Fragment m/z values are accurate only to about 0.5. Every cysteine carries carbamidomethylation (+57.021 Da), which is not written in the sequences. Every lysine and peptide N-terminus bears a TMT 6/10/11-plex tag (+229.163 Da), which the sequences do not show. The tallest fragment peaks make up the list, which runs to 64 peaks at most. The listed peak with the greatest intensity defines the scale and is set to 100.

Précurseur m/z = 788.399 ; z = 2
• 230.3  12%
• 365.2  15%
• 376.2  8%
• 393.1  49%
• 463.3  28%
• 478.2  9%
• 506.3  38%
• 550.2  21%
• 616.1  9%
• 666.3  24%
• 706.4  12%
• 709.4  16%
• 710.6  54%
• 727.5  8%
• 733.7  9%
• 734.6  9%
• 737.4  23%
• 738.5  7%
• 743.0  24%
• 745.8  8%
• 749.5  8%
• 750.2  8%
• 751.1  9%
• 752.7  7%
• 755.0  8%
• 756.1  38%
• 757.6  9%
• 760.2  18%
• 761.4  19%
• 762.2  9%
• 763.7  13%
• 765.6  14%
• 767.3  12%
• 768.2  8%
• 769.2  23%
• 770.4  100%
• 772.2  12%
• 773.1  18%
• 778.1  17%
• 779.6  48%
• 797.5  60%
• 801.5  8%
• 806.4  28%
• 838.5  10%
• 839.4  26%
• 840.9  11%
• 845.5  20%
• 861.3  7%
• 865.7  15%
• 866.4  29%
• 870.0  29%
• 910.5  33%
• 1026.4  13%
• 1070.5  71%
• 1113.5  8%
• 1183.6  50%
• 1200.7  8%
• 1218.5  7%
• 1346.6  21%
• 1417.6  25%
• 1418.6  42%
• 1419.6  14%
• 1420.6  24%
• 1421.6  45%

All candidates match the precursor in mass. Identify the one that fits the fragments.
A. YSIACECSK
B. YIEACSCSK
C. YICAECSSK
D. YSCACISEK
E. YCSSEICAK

Which one? C, YICAECSSK.

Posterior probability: 0.99
Ion assignments: 1070.5 y7, 710.6 y4, 1183.6 y8, 393.1 b1, 779.6 prec-H2O^2, 506.3 b2, 910.5 y6, 866.4 b5, 463.3 y2, 839.4 y5, 666.3 b3, 737.4 b4, 550.2 y3, 709.4 a4, 365.2 a1, 1026.4 b6, 838.5 a5, 478.2 a2, 1200.7 b8, 376.2 y1, 1113.5 b7, 738.5 b4+i